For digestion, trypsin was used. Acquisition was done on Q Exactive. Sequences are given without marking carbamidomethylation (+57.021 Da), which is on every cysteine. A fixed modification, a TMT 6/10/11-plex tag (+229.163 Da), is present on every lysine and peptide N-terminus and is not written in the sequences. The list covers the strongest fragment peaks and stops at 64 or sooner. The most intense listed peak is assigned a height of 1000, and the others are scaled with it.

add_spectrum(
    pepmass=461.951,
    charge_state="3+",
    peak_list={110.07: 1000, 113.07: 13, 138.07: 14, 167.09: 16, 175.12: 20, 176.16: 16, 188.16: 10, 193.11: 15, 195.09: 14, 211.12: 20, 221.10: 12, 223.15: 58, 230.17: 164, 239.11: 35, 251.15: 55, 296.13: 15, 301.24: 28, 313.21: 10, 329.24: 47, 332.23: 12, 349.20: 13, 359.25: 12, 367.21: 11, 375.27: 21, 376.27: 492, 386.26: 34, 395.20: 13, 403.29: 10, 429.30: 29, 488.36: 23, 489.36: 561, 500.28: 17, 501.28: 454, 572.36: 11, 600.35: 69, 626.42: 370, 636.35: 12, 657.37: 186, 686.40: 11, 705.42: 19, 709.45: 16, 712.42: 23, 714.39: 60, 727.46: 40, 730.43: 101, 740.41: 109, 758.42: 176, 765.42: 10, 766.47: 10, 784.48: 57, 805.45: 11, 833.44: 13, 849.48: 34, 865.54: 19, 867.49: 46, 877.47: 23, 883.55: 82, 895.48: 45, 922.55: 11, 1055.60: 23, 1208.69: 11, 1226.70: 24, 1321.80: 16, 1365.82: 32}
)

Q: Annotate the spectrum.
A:
376.27	y1 +K
489.36	y2 +L
626.42	y3 +H
727.46	y4 +T
784.48	y5 +G
883.55	y6 +V
1055.60	y8 +GD
329.24	b1 +V
386.26	b2 +G
501.28	b3 +D
600.35	b4 +V
657.37	b5 +G
758.42	b6 +T
895.48	b7 +H
359.25	y1-17
709.45	y4-18
766.47	y5-18
865.54	y6-18
740.41	b6-18
877.47	b7-18
301.24	a1
572.36	a4
730.43	a6
867.49	a7
211.12	internal TH-28
221.10	internal TH-18
223.15	internal HL-28
239.11	internal TH
251.15	internal HL
296.13	internal GTH
395.20	internal VGTH
110.07	immonium H
230.17	intact tag

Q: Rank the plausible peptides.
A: VGDVGTHLK
Confidence: 99%